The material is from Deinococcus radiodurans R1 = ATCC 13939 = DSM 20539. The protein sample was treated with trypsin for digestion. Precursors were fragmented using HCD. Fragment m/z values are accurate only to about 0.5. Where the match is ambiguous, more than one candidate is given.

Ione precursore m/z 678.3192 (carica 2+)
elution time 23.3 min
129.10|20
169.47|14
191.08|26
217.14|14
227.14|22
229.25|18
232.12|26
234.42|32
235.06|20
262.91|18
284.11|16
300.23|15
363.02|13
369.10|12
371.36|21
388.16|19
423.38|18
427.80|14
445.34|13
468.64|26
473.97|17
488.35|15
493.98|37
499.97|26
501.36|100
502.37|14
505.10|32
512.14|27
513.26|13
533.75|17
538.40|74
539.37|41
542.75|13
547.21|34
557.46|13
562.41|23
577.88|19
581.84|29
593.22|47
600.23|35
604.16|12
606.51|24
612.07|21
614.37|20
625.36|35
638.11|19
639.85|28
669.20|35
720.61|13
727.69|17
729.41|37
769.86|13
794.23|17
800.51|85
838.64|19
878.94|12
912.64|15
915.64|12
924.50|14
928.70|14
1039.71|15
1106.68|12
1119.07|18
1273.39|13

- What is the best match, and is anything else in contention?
  QGNQQAEVPGDGR
Chance of being right: 0.99

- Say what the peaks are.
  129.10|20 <unknown>
169.47|14 <unknown>
191.08|26 <unknown>
217.14|14 <unknown>
227.14|22 <unknown>
229.25|18 <unknown>
232.12|26 <y2>
234.42|32 <unknown>
235.06|20 <unknown>
262.91|18 <unknown>
284.11|16 <unknown>
300.23|15 <b3>
363.02|13 <unknown>
369.10|12 <unknown>
371.36|21 <unknown>
388.16|19 <unknown>
423.38|18 <unknown>
427.80|14 <unknown>
445.34|13 <unknown>
468.64|26 <unknown>
473.97|17 <unknown>
488.35|15 <unknown>
493.98|37 <unknown>
499.97|26 <unknown>
501.36|100 <y5>
502.37|14 <y5 13C>
505.10|32 <unknown>
512.14|27 <unknown>
513.26|13 <unknown>
533.75|17 <unknown>
538.40|74 <b5-H2O>
539.37|41 <unknown>
542.75|13 <unknown>
547.21|34 <unknown>
557.46|13 <unknown>
562.41|23 <unknown>
577.88|19 <unknown>
581.84|29 <unknown>
593.22|47 <unknown>
600.23|35 <y6>
604.16|12 <unknown>
606.51|24 <unknown>
612.07|21 <unknown>
614.37|20 <y12++>
625.36|35 <unknown>
638.11|19 <unknown>
639.85|28 <unknown>
669.20|35 <precursor-H2O++>
720.61|13 <unknown>
727.69|17 <unknown>
729.41|37 <y7>
769.86|13 <unknown>
794.23|17 <unknown>
800.51|85 <y8>
838.64|19 <unknown>
878.94|12 <unknown>
912.64|15 <unknown>
915.64|12 <unknown>
924.50|14 <unknown>
928.70|14 <y9>
1039.71|15 <unknown>
1106.68|12 <unknown>
1119.07|18 <unknown>
1273.39|13 <unknown>

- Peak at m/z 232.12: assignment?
  That's y2 at m/z 232.12, in other words the last 2 residues (GR), charge 1+.

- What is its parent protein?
  GTP pyrophosphokinase (DR_1838, Q9RTC7), residues 143 to 155.